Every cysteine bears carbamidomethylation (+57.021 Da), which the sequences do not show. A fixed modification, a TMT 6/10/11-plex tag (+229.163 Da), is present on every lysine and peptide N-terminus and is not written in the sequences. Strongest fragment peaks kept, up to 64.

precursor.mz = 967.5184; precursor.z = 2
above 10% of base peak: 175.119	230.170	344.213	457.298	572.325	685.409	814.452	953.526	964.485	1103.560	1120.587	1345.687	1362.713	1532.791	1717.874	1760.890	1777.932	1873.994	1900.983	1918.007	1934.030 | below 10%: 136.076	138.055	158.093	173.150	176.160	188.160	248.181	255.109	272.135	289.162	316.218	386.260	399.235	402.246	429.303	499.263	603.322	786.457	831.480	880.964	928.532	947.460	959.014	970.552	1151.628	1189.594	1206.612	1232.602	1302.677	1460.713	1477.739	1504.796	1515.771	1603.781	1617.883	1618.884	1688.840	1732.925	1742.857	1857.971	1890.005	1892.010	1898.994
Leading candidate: NLDIERPTYSNLNR (strong)
Mass error: +0.1 ppm; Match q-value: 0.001
Identified fragments: 136.076: immonium Y; 158.093: y1-NH3; 175.119: y1; 230.170: cleaved tag; 272.135: y2-NH3; 289.162: y2; 316.218: a1; 344.213: b1; 399.235: internal IER; 402.246: y3; 429.303: a2; 457.298: b2; 499.263: y4-NH3; 572.325: b3; 603.322: y5; 685.409: b4; 786.457: a5; 814.452: b5; 947.460: y8-NH3; 953.526: b6-NH3; 959.014: prec-NH3²⁺; 964.485: y8; 970.552: b6; 1103.560: y9-NH3; 1120.587: y9; 1151.628: b8-NH3; 1232.602: y10-NH3; 1345.687: y11-NH3; 1362.713: y11; 1460.713: y12-NH3; 1477.739: y12; 1504.796: a11; 1515.771: b11-NH3; 1532.791: b11; 1934.030: prec

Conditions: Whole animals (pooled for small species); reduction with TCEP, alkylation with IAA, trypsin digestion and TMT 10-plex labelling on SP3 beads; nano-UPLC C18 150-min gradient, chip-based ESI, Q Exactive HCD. Recorded for this sample: organism: Eulimnogammarus cyaneus; material: whole body; mixed conditions: heat shock (24.6 °C, 24 h), control 6 °C before and after exposition, pooled reference. The peptides result from digestion with trypsin. Acquired on Q Exactive. Where isotope peaks gave a fragment's charge, it was converted to its singly charged m/z.